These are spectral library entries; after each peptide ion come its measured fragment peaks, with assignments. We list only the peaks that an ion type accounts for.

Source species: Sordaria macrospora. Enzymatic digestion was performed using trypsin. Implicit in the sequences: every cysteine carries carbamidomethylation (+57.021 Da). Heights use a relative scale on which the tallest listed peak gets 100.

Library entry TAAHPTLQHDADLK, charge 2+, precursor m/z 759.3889
129.102 11 y1-H2O+
130.086 4 y1-NH3+
147.112 8 y1+
173.092 6 b2+
181.108 10 internal AH-CO
199.108 1 internal PT
209.104 9 internal AH
235.119 6 internal HP
260.197 19 y2+
280.140 1 internal AAH
336.167 1 internal HPT
353.193 31 a4+
375.222 3 y3+
381.188 33 b4+
439.157 2 internal HDAD
446.261 9 y4+
536.770 2 b10++
561.285 6 y5+
569.299 3 y10++
572.270 1 b11++
577.308 2 internal PTLQH
628.820 2 y11-H2O++
629.795 20 b12++
637.829 7 y11++
686.327 2 b13++
698.345 8 y6+
750.391 3 parent-H2O++
809.376 2 y7-NH3+
820.428 7 b8+
826.407 3 y7+
939.492 3 y8+
1040.535 7 y9+
1072.509 10 b10+
1119.579 11 y10-H2O+
1137.591 100 y10+
1258.572 13 b12+
How sure: 0.99

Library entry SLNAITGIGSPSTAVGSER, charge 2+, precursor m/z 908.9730
173.129 5 a2+
175.119 9 y1+
186.087 8 internal NA
201.123 13 b2+
215.139 2 internal IT
228.135 2 internal LN
258.146 2 internal IGS
299.171 7 internal LNA
315.166 24 b3+
358.208 4 a4+
368.193 10 b4-H2O+
369.174 2 b4-NH3+
386.204 39 b4+
448.213 10 y4+
547.284 5 y5+
583.311 3 b6-NH3+
770.429 3 b8+
903.453 35 y9+
972.463 3 y10-H2O+
990.477 11 y10+
1047.505 100 y11+
1160.583 6 y12+
1199.608 8 b13+
1217.618 50 y13+
1301.617 5 y14-NH3+
1318.659 58 y14+
1319.662 62 y14+ M+1
1431.729 4 y15+
How sure: 0.99

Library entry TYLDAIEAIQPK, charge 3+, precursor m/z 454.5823
102.055 35 imm(E)
129.102 14 y1-H2O+
130.086 5 y1-NH3+
136.075 18 imm(Y)
147.112 18 y1+
157.133 10 internal AI-CO
173.092 3 internal EA-CO
185.128 5 internal AI
201.087 6 internal EA
201.123 5 internal LD-CO
226.155 15 y2-H2O+
229.117 5 internal LD
237.123 38 a2+
242.149 9 internal IQ
244.165 100 y2+
249.161 6 internal YL-CO
265.118 24 b2+
277.156 5 internal YL
296.161 10 internal AIE-H2O
300.155 10 internal LDA
313.185 5 internal AIQ
314.172 3 internal AIE
354.212 21 y3-H2O+
355.196 29 y3-NH3+
360.194 5 b3-H2O+
372.225 14 y3+
392.181 14 internal YLD
442.229 4 internal EAIQ
475.216 7 b4-H2O+
485.309 25 y4+
493.228 15 b4+
536.271 12 a5+
546.255 16 b5-H2O+
556.343 47 y5+
564.267 21 b5+
667.378 22 y6-H2O+
677.354 4 b6+
685.388 65 y6+
How sure: 0.99